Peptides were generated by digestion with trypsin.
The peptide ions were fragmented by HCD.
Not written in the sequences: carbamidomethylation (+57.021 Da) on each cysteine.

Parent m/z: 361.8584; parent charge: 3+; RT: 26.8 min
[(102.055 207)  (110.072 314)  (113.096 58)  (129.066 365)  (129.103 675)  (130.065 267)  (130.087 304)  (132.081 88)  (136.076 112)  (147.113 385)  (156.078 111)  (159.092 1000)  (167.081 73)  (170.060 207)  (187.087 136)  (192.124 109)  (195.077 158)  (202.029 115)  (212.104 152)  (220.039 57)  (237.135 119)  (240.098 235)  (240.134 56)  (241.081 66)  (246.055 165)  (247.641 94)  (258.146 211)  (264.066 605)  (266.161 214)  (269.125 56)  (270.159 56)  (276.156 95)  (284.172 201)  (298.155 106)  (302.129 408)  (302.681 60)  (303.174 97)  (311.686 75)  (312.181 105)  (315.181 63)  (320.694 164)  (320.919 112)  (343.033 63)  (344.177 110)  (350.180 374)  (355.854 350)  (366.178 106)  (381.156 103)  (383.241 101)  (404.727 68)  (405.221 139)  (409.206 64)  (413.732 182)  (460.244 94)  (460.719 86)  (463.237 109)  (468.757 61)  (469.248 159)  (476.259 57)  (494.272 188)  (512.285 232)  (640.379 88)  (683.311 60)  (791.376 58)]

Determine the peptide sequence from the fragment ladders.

The precursor at m/z 361.8584 with charge 3+ has a neutral mass of 1082.553 Da.

The y ladder begins at 19.018 (water plus a proton) and is read from the C-terminus:
y1 147.113: +128.095 = K
y2 284.172: +137.059 = H
y3 383.241: +99.069 = V
y4 512.285: +129.044 = E
y5 640.379: +128.094 = K
Whole peptide (MH+) minus the last y ion: 443.18 = a gap, left open

What the steps support is <gap 443.18>KEVHK; they leave the rest open.

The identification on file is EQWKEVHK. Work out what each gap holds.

443.18: EQW, 443.180 by calculation
The whole peptide comes to 1082.551 Da, against 1082.553 measured.

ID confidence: near certain
Assigned peaks: W immonium at 159.092; y1-H2O+ at 129.103; y1+ at 147.113; prec-H2O+++ at 355.854; H immonium at 110.072; y1-NH3+ at 130.087; b2-H2O+ at 240.098; y4+ at 512.285; y2-H2O+ at 266.161; internal-KE at 258.146; a1+ at 102.055; y2+ at 284.172; y4-H2O+ at 494.272; y6++ at 413.732; y5++ at 320.694; y7-NH3++ at 469.248; y6-NH3++ at 405.221; internal-VH at 237.135; y3++ at 192.124; internal-EVH at 366.178; y5-NH3++ at 312.181; y3+ at 383.241; y6+++ at 276.156; y4-H2O++ at 247.641; y5+ at 640.379; b7-NH3++ at 460.719; y5-H2O++ at 311.686; y6-H2O++ at 404.727; b2-NH3+ at 241.081; internal-WK at 315.181; y7-H2O++ at 468.757; b5-H2O+ at 683.311; internal-KE-H2O at 240.134